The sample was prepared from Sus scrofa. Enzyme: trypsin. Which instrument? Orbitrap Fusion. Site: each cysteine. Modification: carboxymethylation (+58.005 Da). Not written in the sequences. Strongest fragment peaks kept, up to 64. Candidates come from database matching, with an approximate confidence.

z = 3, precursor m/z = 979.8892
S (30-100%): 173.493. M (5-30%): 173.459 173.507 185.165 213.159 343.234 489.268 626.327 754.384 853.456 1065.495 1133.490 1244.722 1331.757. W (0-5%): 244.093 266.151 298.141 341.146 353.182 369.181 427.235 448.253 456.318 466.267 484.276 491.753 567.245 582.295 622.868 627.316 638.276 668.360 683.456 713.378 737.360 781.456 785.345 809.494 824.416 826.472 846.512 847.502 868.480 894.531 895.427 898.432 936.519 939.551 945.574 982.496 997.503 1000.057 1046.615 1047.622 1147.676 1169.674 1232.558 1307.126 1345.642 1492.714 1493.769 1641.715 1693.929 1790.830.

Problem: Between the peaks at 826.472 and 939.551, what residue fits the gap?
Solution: Measured gap 113.079 versus residue mass 113.084: a match to leucine or isoleucine (L/I).

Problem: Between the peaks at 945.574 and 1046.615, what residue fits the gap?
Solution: gap=101.041; residue=threonine (T); residue mass=101.048

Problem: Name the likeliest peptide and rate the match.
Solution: AVDQSVLLLKPEAELSPTTVYNLLPVK
P(correct): 99%

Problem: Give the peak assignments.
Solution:
- y3 +PVK, 343.234
- y4 +L, 456.318
- y6 +NL, 683.456
- y7 +Y, 846.512
- y8 +V, 945.574
- y9 +T, 1046.615
- y10 +T, 1147.676
- y11 +P, 1244.722
- y11^2, 622.868
- y12 +S, 1331.757
- y18^2, 1000.057
- y21^2 +LLL, 1169.674
- b7, 713.378
- b8 +L, 826.472
- b9 +L, 939.551
- b16, 1693.929
- b6-H2O, 582.295
- y9 13C, 1047.622

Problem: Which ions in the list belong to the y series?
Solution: y3, y4, y6, y7, y8, y9, y10, y11, y12, y18 and y21.